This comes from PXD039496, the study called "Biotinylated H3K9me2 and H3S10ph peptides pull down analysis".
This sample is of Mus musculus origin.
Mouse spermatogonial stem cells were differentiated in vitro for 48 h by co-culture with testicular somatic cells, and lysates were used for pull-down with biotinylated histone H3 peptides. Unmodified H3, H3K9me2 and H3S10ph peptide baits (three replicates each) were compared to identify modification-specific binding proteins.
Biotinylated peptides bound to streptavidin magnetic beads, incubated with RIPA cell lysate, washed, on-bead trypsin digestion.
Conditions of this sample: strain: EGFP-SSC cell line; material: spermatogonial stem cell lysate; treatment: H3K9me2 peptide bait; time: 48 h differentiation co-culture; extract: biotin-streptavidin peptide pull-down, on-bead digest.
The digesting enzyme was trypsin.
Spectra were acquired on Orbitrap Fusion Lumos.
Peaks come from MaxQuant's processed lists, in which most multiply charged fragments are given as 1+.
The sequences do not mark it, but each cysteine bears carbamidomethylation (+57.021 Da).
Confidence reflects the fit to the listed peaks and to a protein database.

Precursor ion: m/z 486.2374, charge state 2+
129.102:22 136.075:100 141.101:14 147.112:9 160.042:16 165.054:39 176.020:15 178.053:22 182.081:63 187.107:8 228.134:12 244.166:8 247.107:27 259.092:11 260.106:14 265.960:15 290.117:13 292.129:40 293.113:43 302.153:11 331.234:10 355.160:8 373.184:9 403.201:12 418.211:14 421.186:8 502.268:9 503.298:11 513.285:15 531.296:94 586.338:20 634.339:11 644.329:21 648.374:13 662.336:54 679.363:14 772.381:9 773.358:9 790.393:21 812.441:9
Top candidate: KTGMLMQY, probability 0.99
Modifications: none
Chemical formula: C42H70N10O12S2
Theoretical neutral mass: 970.4616 Da
Matched intensity: 63%
Backbone bonds with an ion: 4 of 7
Source protein: Melanoma-associated antigen B4 (Mageb4, A2A9R3)
Protein positions: 114-121
Specificity: one end was not made by the enzyme
Order not fixed by the main ion series: K1-M4
Assigned peaks: 182.081: y1 | 418.211: b4 | 531.296: b5 | 662.336: b6 | 790.393: b7 | 292.129: y2-H2O | 293.113: y2-NH3 | 513.285: b5-H2O | 644.329: b6-H2O | 772.381: b7-H2O | 503.298: a5 | 634.339: a6 | 260.106: internal MQ | 290.117: internal TGM | 302.153: internal GML | 403.201: internal TGML | 136.075: imm(Y)